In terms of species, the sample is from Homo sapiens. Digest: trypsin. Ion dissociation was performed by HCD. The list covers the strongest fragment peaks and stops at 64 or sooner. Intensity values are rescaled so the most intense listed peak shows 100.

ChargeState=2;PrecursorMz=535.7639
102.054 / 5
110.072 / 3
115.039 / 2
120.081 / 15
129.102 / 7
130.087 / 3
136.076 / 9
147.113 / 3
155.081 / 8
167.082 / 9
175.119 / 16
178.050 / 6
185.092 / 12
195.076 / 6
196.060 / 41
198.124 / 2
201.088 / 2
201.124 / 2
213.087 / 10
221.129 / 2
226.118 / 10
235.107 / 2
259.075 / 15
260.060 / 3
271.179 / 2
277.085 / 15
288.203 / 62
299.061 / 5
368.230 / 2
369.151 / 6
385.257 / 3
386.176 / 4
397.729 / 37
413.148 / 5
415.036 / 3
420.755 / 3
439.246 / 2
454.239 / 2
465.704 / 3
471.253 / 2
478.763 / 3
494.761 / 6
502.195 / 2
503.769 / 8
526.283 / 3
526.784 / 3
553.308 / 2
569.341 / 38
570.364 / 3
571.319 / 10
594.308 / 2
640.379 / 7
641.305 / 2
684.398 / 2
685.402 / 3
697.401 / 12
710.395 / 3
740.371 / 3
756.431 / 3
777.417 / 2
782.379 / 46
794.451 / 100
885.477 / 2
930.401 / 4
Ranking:
- EM[Oxidation]PGAPSPLR | probable
Precursor mass error: -8.8 ppm; Source protein: RasGAP-activating-like protein 1 (RASAL1, O95294); Residues: 188-197; Taxon: Homo sapiens; Stretches of unproven order: E1-M2, P6-S7
Labelled peaks:
ion	m/z
y1	175.12
y2	288.20
y3	385.26
y5	569.34
y6	640.38
y7	697.40
y8	794.45
y8++	397.73
b2	277.09
b5	502.20
y2-NH3	271.18
y3-NH3	368.23
b2-CH4SO	213.09
b2-H2O	259.08
b4-H2O	413.15
a1	102.05
precursor-CH4SO++	503.77
PG internal	155.08
PS-H2O internal	167.08
PS internal	185.09
PGA internal	226.12